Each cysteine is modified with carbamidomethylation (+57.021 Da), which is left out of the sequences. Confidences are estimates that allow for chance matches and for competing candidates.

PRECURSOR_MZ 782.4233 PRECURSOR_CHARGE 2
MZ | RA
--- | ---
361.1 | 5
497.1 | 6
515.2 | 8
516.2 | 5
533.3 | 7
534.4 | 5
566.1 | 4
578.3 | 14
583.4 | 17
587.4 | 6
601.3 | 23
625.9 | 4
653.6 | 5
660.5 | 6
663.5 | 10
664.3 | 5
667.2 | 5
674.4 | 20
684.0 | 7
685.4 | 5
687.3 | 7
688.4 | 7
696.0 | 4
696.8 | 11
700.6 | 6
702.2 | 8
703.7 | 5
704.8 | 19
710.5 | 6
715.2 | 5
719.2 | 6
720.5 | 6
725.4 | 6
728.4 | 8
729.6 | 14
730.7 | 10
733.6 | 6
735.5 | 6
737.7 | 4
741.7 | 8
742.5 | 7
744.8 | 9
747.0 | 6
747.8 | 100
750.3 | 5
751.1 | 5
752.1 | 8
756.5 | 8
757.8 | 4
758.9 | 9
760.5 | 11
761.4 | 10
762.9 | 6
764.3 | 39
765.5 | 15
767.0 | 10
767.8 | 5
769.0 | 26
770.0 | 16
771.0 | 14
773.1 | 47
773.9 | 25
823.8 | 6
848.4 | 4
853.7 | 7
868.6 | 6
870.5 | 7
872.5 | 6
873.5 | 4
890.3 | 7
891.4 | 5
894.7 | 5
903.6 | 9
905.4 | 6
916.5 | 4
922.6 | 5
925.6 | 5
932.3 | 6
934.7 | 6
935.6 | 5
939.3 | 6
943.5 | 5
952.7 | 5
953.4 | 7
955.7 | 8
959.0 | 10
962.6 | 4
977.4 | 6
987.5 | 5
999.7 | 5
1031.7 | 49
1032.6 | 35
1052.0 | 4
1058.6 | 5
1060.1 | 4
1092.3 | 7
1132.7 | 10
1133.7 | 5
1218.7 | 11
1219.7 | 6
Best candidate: ATGSDTPFISSLVLR - very high
Modifications: none
Theoretical neutral mass: 1562.8304 Da
Mass error: +1.0 ppm
Explained intensity: 23%
Cleavages seen: 6 of 14
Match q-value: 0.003
Protein's organism: Ceratopteris richardii
Observed mass: 1562.832 Da
Residues the ladder does not order: A1-T2, G3-D5, F8-I9, S11-R15
Peak identities:
b6-H2O	515.2
b6	533.3
y5	587.4
y6	674.4
y13++	696.8
prec-H2O++	773.1
b9	890.3
b9 isotope	891.4
y8	934.7
y8 isotope	935.6
b10	977.4
y9	1031.7
y9 isotope	1032.6
y10	1132.7
y10 isotope	1133.7

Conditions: Source organism: Ceratopteris richardii. Digested with trypsin. The experiment used Orbitrap Fusion as its mass spectrometer. Fragment m/z values are accurate only to about 0.5.